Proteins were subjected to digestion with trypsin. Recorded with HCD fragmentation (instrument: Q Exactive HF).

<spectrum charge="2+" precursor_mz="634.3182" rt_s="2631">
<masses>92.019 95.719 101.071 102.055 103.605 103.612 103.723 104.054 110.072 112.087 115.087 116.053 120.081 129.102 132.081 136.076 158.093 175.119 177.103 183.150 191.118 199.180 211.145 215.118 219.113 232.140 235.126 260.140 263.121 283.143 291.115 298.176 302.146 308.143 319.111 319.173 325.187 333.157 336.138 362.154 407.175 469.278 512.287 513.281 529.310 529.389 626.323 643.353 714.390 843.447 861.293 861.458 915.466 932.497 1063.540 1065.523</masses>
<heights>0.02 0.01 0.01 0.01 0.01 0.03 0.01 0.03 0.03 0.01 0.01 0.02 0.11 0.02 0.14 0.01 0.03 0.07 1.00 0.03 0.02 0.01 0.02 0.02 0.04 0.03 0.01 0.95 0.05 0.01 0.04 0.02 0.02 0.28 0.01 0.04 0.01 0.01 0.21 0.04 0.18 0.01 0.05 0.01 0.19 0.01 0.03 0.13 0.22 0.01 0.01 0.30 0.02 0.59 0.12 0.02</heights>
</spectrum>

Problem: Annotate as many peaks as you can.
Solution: 104.054 [imm(M)], 112.087 [imm(R-NH3)], 120.081 [imm(F)], 158.093 [y1-NH3], 175.119 [y1], 177.103 [a1], 183.150 [int PL-CO], 191.118 [int AF-CO], 211.145 [int PL], 219.113 [int AF], 232.140 [y2], 283.143 [int ANP], 298.176 [int PLS], 302.146 [y3-NH3], 308.143 [a2], 319.173 [y3], 325.187 [int NPL], 333.157 [int FAN], 336.138 [b2], 407.175 [b3], 512.287 [y5-NH3], 529.310 [y5], 626.323 [y6-NH3], 643.353 [y6], 714.390 [y7], 843.447 [y8-H2O], 861.458 [y8], 915.466 [y9-NH3], 932.497 [y9], 1063.540 [y10]

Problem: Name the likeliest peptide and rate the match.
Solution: [Carbamidomethyl]-FMAFANPLSGR [very likely, 85%]